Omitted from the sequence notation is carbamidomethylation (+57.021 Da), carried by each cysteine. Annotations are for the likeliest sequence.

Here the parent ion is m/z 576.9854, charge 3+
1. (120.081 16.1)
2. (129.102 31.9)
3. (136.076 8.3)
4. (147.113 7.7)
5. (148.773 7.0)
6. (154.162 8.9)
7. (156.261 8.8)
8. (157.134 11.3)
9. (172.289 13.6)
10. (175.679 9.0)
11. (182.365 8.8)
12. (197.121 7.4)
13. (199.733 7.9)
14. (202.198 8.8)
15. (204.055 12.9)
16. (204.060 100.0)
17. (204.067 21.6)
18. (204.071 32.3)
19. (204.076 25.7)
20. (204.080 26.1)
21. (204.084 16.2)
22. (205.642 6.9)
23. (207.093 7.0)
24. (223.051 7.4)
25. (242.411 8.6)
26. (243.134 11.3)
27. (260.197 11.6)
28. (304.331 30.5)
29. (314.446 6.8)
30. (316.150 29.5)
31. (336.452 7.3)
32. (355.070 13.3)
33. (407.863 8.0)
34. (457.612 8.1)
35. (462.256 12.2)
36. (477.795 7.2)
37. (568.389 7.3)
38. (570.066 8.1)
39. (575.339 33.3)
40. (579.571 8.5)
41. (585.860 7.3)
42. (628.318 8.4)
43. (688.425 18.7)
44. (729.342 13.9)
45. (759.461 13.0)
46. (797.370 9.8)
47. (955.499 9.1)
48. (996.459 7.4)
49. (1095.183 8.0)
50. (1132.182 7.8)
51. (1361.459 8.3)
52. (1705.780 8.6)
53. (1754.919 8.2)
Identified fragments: 129.102 is y1-H2O; 147.113 is y1; 260.197 is y2; 462.256 is y4; 575.339 is y5; 688.425 is y6; 729.342 is b6; 759.461 is y7
Top hit: DNKIEELQAILSDLK (strong)
Chemical formula: C75H129N19O27
Calculated mass: 1727.9305 Da
Precursor error: +2.2 ppm
Precursor neutral mass: 1727.934 Da

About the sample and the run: Digestion: trypsin. MS instrument: Q Exactive.